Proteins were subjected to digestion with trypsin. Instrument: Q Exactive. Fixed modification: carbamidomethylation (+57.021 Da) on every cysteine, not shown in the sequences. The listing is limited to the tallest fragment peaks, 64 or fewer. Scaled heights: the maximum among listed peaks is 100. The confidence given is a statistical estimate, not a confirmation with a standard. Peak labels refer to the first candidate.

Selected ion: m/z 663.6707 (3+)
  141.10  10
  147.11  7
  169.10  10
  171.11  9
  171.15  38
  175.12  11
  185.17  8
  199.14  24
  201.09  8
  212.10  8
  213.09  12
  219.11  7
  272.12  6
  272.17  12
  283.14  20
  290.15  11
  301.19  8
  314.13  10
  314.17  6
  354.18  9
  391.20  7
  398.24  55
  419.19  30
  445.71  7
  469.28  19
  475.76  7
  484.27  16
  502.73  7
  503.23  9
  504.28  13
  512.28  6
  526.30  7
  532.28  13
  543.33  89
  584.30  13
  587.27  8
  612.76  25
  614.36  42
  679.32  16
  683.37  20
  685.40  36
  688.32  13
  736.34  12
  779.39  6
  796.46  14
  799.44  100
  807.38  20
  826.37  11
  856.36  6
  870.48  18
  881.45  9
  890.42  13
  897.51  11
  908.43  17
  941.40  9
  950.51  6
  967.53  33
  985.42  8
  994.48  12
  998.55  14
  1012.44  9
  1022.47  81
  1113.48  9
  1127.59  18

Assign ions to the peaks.
175.12 is y1; 543.33 is y5; 272.17 is y5(2+); 614.36 is y6; 685.40 is y7; 799.44 is y8; 870.48 is y9; 967.53 is y10; 484.27 is y10(2+); 679.32 is b5; 736.34 is b6; 807.38 is b7; 908.43 is b8; 1022.47 is b9; 688.32 is b13(2+); 526.30 is y5-17; 950.51 is y10-17; 475.76 is y10-17(2+); 890.42 is b8-18; 445.71 is b8-18(2+); 502.73 is b9-18(2+); 587.27 is b11-17(2+); 994.48 is a9; 141.10 is internal-PA-28; 169.10 is internal-PA; 212.10 is internal-NP; 283.14 is internal-NPA; 354.18 is internal-PANA; 503.23 is b9-18(2+)+i

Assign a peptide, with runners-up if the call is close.
YREVMGATNPANAAPGTIR
Conf.: 99%

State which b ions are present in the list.
b5, b6, b7, b8, b9 and b13.

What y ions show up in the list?
y1, y5, y6, y7, y8, y9 and y10.

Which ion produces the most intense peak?
m/z 799.44 is labelled y8, which refers to the last 8 residues (NAAPGTIR), charge 1+.